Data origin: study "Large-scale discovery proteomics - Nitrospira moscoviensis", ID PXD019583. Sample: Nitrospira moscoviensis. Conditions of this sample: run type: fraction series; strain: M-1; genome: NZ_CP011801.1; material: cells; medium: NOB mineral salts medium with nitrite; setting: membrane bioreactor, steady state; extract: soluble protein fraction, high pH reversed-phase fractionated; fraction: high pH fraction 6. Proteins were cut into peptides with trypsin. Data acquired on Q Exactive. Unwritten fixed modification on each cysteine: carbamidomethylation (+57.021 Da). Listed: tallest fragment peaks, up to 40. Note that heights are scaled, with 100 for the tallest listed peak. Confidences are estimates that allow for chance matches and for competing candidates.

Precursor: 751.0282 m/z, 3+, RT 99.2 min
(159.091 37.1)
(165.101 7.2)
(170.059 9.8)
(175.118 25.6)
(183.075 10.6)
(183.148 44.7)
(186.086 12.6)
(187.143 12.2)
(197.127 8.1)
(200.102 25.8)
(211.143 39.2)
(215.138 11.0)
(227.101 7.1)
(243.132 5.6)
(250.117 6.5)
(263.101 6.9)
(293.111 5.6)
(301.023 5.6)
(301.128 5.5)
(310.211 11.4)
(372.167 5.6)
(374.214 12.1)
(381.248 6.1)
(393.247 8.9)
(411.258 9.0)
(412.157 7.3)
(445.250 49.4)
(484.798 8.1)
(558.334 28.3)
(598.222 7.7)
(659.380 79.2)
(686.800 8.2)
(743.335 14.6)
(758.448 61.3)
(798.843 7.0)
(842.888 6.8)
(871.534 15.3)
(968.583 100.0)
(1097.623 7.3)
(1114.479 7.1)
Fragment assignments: 159.091 Imm-W, 175.118 y1, 183.148 internal PL-CO, 186.086 b2, 187.143 internal TL-CO, 197.127 internal TL-H2O, 200.102 internal AQ, 211.143 internal PL, 215.138 internal TL, 227.101 internal EP, 263.101 internal FD, 293.111 internal YE, 301.128 internal NW, 310.211 internal PLV, 372.167 b3, 374.214 y3, 411.258 internal PLVT, 412.157 b4-NH3, 445.250 y4, 484.798 y9^2, 558.334 y5, 598.222 b6-NH3, 659.380 y6, 758.448 y7, 871.534 y8, 968.583 y9, 1097.623 y10
Candidate: ANWGGEFDNYEPLVTLAQAR
Conf.: 99%
Not ruled out: none
Calculated monoisotopic mass: 2250.0705 Da; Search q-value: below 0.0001; Species: Nitrospira moscoviensis; Precursor neutral mass: 2250.063 Da; Stretches of unproven order: A1-N2, G4-Y10, Q18-A19